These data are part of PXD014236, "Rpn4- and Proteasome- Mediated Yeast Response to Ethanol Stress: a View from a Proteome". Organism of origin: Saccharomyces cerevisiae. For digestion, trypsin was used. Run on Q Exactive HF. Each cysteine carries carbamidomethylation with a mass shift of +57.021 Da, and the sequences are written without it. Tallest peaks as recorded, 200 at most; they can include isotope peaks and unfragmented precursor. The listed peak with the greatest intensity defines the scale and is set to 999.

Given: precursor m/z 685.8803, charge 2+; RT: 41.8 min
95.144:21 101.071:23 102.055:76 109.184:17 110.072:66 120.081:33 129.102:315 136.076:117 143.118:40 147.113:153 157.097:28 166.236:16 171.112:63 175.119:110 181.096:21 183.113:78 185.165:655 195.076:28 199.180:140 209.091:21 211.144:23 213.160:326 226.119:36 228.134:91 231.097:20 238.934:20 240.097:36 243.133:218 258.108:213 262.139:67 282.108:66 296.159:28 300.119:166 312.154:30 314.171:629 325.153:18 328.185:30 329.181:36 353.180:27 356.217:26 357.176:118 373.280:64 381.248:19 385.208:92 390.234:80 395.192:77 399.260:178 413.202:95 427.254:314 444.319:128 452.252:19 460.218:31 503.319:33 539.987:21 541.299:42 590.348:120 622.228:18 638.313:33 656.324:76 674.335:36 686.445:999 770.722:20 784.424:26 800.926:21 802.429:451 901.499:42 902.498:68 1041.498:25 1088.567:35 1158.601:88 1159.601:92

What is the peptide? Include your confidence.
IVAGEVPDSLKDK
Confidence in the match: near certain
Next best: -

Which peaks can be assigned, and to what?
102.055: immonium E, 129.102: y1-H2O, 147.113: y1, 185.165: a2, 213.160: b2, 228.134: int(VAG), 240.097: int(AGE-H2O), 258.108: int(AGE), 262.139: y2, 282.108: int(PDS-H2O), 300.119: int(PDS), 312.154: int(VPD), 357.176: int(VAGE), 390.234: y3, 413.202: int(PDSL), 452.252: b5-H2O, 503.319: y4, 541.299: int(PDSLK), 590.348: y5, 656.324: int(PDSLKD), 784.424: y7-H2O, 802.429: y7, 901.499: y8, 1158.601: y11, 1159.601: y11 iso1

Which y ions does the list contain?
y1, y2, y3, y4, y5, y7, y8 and y11.

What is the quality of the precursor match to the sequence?
The calculated m/z equals 685.8799; accordingly, the error equals +0.5 ppm.

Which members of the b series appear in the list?
b2.

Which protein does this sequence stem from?
Heat shock protein 78, mitochondrial (HSP78, P33416), residues 160 to 172.